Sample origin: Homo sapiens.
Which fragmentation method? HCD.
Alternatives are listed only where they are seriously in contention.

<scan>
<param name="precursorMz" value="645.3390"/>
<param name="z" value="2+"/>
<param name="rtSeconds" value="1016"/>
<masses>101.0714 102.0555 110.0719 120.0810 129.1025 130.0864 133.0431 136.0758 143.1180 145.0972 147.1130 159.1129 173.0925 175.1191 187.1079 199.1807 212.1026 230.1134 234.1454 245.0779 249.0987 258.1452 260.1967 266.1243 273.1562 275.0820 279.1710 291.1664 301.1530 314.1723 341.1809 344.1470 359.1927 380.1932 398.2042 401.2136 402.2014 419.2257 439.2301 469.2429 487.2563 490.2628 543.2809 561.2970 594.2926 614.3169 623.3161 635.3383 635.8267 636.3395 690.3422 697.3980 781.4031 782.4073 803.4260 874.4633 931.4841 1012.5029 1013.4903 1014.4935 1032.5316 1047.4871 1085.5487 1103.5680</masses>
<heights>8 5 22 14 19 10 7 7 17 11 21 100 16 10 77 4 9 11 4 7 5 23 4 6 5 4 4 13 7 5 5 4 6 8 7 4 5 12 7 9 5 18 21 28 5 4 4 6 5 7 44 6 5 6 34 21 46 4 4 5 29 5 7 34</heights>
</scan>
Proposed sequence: SVATGALEAAQGSK [firm]
Mods: none
Molecular formula: C53H92N16O21
Calculated monoisotopic mass: 1288.6623 Da
Precursor error: +0.9 ppm
Species: Homo sapiens
Assigned peaks:
* 101.07 = immonium Q
* 102.06 = immonium E
* 129.10 = y_1-18
* 130.09 = y_1-17
* 145.10 = AT-28 internal
* 147.11 = y_1
* 159.11 = a_2
* 173.09 = AT internal
* 187.11 = b_2
* 212.10 = ATG-18 internal
* 230.11 = ATG internal
* 234.15 = y_2
* 258.15 = b_3
* 273.16 = y_3-18
* 291.17 = y_3
* 301.15 = ATGA internal
* 314.17 = ALE internal
* 341.18 = b_4-18
* 359.19 = b_4
* 398.20 = b_5-18
* 401.21 = y_4-18
* 402.20 = y_4-17
* 419.23 = y_4
* 469.24 = b_6-18
* 487.26 = b_6
* 490.26 = y_5
* 561.30 = y_6
* 636.34 = precursor-18^2
* 690.34 = y_7
* 782.41 = b_9-18
* 803.43 = y_8
* 874.46 = y_9
* 931.48 = y_10
* 1032.53 = y_11
* 1103.57 = y_12